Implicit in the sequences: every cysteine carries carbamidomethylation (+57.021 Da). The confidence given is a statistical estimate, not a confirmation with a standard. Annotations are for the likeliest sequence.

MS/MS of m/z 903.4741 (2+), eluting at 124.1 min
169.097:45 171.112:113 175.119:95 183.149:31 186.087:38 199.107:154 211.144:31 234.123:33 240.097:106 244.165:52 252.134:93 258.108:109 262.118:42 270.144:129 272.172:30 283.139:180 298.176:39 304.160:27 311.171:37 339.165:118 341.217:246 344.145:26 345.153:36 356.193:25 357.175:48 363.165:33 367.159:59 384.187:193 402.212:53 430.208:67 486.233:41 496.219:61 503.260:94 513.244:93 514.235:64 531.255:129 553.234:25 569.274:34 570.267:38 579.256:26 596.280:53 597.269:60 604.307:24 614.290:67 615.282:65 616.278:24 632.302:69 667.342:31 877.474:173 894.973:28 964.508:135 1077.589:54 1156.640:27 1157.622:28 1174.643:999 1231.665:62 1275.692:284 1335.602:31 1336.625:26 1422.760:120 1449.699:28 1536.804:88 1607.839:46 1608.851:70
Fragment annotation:
y1 +R: 175.12
y2 +E: 304.16
y5 +SYI: 667.34
y7 +PL: 877.47
y8 +S: 964.51
y9 +L: 1077.59
y10 +P: 1174.64
y11 +T: 1275.69
y12 +F: 1422.76
y13 +N: 1536.80
y14 +A: 1607.84
b2 +TP: 199.11
b3 +A: 270.14
b4 +N: 384.19
b5 +F: 531.26
b6 +T: 632.30
y10-H2O: 1156.64
y10-NH3: 1157.62
b3-H2O: 252.13
b4-NH3: 367.16
b5-H2O: 513.24
b6-H2O: 614.29
a2: 171.11
a4: 356.19
a5: 503.26
a6: 604.31
internal-PA: 169.10
internal-PL-CO: 183.15
internal-AN: 186.09
internal-PL: 211.14
internal-NF-CO: 234.12
internal-NF: 262.12
internal-PAN: 283.14
internal-PLS: 298.18
internal-NFT-H2O: 345.15
internal-NFT: 363.17
internal-PANF: 430.21
y14 isotope: 1608.85
Proposed peptide: TPANFTPLSPLSYIER (99%)
Mods: none | Error: -1.3 ppm | Matched intensity: 73% | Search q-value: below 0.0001 | Taxon: Ruegeria pomeroyi

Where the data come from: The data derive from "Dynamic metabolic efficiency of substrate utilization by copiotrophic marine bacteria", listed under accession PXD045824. Species listed for the study: Alteromonas macleodii and Ruegeria pomeroyi DSS-3. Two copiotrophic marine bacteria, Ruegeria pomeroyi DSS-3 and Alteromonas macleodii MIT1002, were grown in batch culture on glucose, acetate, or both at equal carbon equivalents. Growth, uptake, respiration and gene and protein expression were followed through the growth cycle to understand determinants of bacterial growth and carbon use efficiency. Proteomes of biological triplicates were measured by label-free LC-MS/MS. Conditions of this sample: strain: DSS-3; material: cells; medium: acetate. Peptides were generated by digestion with trypsin. Instrument of acquisition: Orbitrap Fusion.